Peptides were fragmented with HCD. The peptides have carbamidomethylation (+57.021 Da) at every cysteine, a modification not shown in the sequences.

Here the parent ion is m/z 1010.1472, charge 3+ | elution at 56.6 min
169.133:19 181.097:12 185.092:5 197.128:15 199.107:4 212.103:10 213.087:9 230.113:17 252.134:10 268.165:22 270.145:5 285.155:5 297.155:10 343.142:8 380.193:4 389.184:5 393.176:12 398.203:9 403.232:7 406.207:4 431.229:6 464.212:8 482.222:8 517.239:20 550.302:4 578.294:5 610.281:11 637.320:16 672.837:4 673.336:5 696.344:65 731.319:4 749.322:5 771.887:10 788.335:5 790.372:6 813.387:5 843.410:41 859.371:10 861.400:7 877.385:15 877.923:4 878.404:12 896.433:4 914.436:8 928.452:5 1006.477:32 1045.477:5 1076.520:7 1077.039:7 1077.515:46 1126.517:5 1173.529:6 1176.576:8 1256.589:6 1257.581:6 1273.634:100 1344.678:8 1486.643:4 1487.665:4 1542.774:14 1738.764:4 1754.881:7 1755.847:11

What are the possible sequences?
1) AASMPSGFQPAQTPDPTAPVAYFPYFNR 0.99

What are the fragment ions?
169.13 = int(PV-CO); 181.10 = int(TP-H2O); 185.09 = int(PS); 197.13 = int(PV); 199.11 = int(TP); 212.10 = b3-H2O; 213.09 = int(PD); 230.11 = b3; 252.13 = int(PTA-H2O); 268.17 = int(APV); 270.15 = int(PTA); 297.16 = int(QPA); 343.14 = b4-H2O; 389.18 = int(PSGF); 398.20 = int(PAQT); 431.23 = int(PVAY); 482.22 = int(PDPTA); 517.24 = int(PSGFQ); 578.29 = int(PVAYF); 610.28 = int(PAQTPD); 637.32 = y10 2+; 672.84 = y11 2+; 673.34 = y11 2+ iso1; 696.34 = y5; 731.32 = b8-H2O; 749.32 = b8; 771.89 = y13 2+; 843.41 = y6; 859.37 = b9-H2O; 877.39 = b9; 877.92 = y15 2+; 928.45 = y16 2+; 1006.48 = y7; 1045.48 = b11; 1076.52 = y19 2+; 1077.52 = y8; 1173.53 = b12; 1176.58 = y9; 1256.59 = b13-H2O; 1273.63 = y10; 1344.68 = y11; 1486.64 = b15; 1542.77 = y13; 1738.76 = b18-NH3

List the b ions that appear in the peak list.
b3, b8, b9, b11, b12 and b15.